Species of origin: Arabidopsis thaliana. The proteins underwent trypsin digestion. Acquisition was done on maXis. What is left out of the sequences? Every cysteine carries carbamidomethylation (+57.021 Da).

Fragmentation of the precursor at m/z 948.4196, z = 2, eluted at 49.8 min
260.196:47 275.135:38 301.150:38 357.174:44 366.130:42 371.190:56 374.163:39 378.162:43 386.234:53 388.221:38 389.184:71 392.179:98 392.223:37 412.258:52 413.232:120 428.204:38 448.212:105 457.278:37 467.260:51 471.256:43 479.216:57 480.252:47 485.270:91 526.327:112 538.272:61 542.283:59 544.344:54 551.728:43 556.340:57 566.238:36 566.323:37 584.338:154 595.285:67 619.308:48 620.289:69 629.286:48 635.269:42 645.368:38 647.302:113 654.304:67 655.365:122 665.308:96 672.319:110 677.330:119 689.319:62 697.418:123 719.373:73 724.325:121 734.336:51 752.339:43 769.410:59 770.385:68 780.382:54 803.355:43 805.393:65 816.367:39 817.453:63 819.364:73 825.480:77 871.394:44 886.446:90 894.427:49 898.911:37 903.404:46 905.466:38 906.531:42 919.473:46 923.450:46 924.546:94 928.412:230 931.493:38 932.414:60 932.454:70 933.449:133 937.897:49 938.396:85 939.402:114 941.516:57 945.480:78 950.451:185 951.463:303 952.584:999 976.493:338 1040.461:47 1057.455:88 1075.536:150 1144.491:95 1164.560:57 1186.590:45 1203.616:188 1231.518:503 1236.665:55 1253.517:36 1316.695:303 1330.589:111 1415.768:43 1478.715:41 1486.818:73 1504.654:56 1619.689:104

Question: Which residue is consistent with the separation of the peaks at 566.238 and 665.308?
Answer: They sit 99.070 apart, and that matches valine (V) (residue mass 99.068).

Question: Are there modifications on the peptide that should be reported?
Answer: None to report.

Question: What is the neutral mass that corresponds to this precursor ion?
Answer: Evaluating 2 × (m/z − 1.00728) gives 1894.825 Da.

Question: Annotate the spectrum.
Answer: [(448.21, "y4"), (595.29, "y5"), (724.33, "y6"), (871.39, "y7"), (928.41, "y8"), (1057.46, "y9"), (1144.49, "y10"), (1231.52, "y11"), (1330.59, "y12"), (1504.65, "y14"), (1619.69, "y15"), (392.18, "b3"), (479.22, "b4"), (566.24, "b5"), (665.31, "b6"), (752.34, "b7"), (647.30, "b6-18"), (734.34, "b7-18"), (939.40, "prec-18^2"), (366.13, "int YDS")]

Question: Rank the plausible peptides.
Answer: LYDSSVSSEGFEFDASR
Estimated confidence: confident
Competing matches: none found

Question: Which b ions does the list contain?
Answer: b3, b4, b5, b6 and b7.

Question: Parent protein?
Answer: Nuclear pore complex protein NUP58 (NUP58, Q8RWH9), residues 143 to 159; the same sequence is also encoded elsewhere (other genes: 3).

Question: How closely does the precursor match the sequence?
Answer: theoretical_mz=948.4183; error=+1.3 ppm.

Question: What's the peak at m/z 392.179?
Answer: The ion observed at m/z 392.179 is b3. It represents the first 3 residues (LYD), charge 1+.